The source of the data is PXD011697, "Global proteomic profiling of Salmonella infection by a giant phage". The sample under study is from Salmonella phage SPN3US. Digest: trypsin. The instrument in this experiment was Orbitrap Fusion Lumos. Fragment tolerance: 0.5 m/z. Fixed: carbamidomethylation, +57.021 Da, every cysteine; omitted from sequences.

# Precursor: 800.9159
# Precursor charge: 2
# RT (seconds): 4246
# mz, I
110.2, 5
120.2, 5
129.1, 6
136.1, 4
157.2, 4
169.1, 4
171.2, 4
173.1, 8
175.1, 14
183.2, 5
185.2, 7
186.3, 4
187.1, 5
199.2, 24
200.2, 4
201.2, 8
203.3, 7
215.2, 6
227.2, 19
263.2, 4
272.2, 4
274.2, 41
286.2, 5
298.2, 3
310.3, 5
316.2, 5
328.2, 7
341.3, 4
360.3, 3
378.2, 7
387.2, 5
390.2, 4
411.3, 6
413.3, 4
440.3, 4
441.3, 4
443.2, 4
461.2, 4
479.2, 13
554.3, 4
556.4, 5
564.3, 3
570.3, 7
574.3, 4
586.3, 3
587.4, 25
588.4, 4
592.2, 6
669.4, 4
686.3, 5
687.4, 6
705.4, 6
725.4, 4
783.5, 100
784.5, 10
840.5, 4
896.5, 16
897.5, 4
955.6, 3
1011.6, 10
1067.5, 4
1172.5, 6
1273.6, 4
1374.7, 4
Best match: not identified
Observed mass: 1599.817 Da